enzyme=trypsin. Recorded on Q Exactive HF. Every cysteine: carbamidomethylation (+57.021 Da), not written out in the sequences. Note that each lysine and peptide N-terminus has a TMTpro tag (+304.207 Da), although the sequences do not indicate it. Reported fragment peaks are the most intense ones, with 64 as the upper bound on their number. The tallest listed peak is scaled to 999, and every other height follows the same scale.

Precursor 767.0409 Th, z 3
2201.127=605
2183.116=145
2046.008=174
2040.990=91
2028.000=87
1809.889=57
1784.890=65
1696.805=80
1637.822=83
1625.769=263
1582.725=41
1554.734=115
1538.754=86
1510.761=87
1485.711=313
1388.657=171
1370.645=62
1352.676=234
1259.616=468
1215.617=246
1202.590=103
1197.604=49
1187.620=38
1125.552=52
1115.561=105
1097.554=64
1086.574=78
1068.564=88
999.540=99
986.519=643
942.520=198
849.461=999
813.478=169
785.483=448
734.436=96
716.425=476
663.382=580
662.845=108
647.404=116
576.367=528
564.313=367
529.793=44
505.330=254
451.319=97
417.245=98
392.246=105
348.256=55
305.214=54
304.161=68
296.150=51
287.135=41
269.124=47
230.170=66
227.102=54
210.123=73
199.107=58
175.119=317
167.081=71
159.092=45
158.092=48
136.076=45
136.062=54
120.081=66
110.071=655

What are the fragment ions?
110.071 imm(H)
120.081 imm(F)
158.092 y1-NH3
159.092 imm(W)
175.119 y1
199.107 int. PE-CO
227.102 int. PE
287.135 y2-NH3
304.161 y2
305.214 tag ion
392.246 b1
417.245 y3
505.330 b2
564.313 y4
576.367 b3
647.404 b4
663.382 y5
716.425 b5-H3PO4
813.478 b6-H3PO4
849.461 y6
942.520 b7-H3PO4
986.519 y7
999.540 b8-H3PO4
1086.574 b9-H3PO4
1097.554 y8-H2O
1115.561 y8
1202.590 y9
1215.617 b10-H3PO4
1259.616 y10
1352.676 b11-H3PO4
1370.645 y11-H2O
1388.657 y11
1485.711 y12
1538.754 b12-H3PO4
1554.734 y13-H3PO4
1625.769 y14-H3PO4
1637.822 b13-H3PO4
1696.805 y15-H3PO4
1784.890 b14-H3PO4
1809.889 y16-H3PO4

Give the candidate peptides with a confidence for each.
1. SLAAS(ph)PEGSEHWVFIER: confident

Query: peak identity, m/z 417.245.
The peak at m/z 417.245 comes from y3, that is, the last 3 residues (IER), charge 1+.

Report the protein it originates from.
Isoform L of Band 4.1-like protein 1 (Epb41l1, Q9WTP0-2), residues 583 to 599; number of other genes with the same peptide: 1.

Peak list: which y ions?
y1, y2, y3, y4, y5, y6, y7, y8, y9, y10, y11 and y12.